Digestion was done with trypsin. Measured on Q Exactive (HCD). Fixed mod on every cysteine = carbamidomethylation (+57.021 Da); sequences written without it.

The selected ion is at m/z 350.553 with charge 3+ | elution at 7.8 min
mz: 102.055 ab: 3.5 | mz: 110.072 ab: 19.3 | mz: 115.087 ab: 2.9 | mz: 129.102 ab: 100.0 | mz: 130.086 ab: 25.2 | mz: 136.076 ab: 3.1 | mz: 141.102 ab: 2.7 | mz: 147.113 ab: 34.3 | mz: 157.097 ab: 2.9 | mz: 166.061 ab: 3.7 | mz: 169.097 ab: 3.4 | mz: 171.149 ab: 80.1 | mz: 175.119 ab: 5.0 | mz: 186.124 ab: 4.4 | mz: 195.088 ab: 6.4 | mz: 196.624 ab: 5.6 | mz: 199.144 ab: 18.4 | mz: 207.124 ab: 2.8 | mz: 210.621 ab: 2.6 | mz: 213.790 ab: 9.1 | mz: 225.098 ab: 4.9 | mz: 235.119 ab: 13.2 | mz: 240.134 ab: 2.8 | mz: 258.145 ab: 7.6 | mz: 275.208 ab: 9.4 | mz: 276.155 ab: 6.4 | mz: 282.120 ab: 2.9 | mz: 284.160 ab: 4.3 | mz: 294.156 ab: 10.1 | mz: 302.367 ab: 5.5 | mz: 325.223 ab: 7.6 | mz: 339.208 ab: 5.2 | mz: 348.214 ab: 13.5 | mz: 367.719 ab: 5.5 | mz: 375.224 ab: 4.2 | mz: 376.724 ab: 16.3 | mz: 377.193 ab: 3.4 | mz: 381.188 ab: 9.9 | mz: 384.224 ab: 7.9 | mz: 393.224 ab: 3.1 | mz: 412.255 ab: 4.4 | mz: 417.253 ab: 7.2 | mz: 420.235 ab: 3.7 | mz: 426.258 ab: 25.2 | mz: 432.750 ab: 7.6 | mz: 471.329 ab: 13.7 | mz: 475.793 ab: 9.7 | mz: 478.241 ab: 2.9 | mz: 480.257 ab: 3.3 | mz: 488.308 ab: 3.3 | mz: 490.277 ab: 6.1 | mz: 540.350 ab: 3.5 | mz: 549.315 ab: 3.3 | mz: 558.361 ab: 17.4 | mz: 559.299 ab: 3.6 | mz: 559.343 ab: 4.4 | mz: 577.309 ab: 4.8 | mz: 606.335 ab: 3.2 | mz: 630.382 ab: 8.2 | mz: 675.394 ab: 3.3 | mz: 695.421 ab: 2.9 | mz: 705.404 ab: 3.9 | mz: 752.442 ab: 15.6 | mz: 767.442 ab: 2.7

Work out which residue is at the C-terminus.
That is lysine (K).

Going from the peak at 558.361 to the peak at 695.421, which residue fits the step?
The gap is 137.060, which matches histidine (H), residue mass 137.059.

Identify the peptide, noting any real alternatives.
{"VVVGHSPVKK": 0.99}

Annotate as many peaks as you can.
ion	m/z
imm H	110.072
y1-18	129.102
y1-17	130.086
y1	147.113
int VG	157.097
a2	171.149
int GH	195.088
b2	199.144
int HS	225.098
y2	275.208
int GHS	282.120
int SPV	284.160
int VGH	294.156
int PVK	325.223
y6-18^2	339.208
y6^2	348.214
y7-18^2	367.719
y7^2	376.724
int VGHS	381.188
int VVGH	393.224
int SPVK	412.255
y8-18^2	417.253
y8^2	426.258
y4	471.329
y9^2	475.793
y5-18	540.350
y5	558.361
y6	695.421
y7	752.442